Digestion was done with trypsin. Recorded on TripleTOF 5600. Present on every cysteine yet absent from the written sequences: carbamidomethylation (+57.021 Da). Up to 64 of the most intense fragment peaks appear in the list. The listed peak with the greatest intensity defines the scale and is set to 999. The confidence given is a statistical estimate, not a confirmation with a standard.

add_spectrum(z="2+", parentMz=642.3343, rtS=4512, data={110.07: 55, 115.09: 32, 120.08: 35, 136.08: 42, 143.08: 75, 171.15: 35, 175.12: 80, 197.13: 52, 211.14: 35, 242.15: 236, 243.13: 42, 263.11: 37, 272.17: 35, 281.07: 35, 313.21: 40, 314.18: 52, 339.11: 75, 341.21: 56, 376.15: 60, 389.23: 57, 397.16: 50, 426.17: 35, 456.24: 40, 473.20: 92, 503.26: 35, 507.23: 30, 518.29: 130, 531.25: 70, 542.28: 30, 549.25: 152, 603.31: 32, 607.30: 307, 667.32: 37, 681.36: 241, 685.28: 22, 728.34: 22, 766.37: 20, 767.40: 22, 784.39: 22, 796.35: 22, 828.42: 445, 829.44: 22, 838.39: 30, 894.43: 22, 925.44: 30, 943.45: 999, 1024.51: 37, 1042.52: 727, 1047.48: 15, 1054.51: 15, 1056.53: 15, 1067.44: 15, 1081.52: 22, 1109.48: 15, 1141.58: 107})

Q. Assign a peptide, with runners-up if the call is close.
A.
#1 AAVVDFYETLR	almost certain

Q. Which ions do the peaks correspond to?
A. 115.09 is a2, 136.08 is imm Y, 143.08 is b2, 175.12 is y1, 242.15 is b3, 341.21 is b4, 426.17 is int(DFY), 456.24 is b5, 518.29 is y4, 603.31 is b6, 681.36 is y5, 766.37 is b7, 828.42 is y6, 925.44 is y7-H2O, 943.45 is y7, 1024.51 is y8-H2O, 1042.52 is y8, 1141.58 is y9

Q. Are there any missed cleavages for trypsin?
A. No missed cleavages.